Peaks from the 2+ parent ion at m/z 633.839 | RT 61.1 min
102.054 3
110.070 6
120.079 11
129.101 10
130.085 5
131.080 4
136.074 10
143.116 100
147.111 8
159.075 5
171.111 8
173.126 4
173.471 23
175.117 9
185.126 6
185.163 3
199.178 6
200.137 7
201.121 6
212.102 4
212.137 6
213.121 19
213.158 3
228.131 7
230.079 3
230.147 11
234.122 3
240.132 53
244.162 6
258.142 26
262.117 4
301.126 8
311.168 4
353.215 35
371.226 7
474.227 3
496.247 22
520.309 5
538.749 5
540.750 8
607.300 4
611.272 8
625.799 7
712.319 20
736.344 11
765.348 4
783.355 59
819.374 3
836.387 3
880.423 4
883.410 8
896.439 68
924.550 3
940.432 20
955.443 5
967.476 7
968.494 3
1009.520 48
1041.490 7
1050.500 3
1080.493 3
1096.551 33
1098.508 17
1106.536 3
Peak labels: internal-AS-CO at 131.080; Y immonium at 136.074; a1 at 143.116; internal-AS at 159.075; b1 at 171.111; internal-SI-CO at 173.126; y1 at 175.117; internal-IA at 185.126; internal-SI at 201.121; a2 at 230.147; b2-H2O at 240.132; b2 at 258.142; b3-H2O at 353.215; b3 at 371.226; y4 at 496.247; y5 at 611.272; y6 at 712.319; y7-H2O at 765.348; y7 at 783.355; y8 at 896.439; y9 at 1009.520; y10 at 1096.551
Putative peptide: [+57.0215]-LSIIATDASYR (85%)
Modified residues: carbamidomethylation on the N-terminus
Explained intensity: 66%
Bonds covered: 8 of 10
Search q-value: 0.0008
Protein match: Tryptophan 2,3-dioxygenase (TDO2, A0A498NRY6)
Protein positions: 472-482
Protein's organism: Labeo rohita
Residues the ladder does not order: A8-Y10

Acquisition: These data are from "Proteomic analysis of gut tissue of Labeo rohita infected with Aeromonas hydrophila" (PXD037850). The sample was obtained from Labeo rohita. Sample conditions: material: intestine tissue; treatment: vehicle (PBS injection); time: 48 hours post infection. The digesting enzyme was trypsin. Data were collected with HCD fragmentation on Orbitrap Fusion.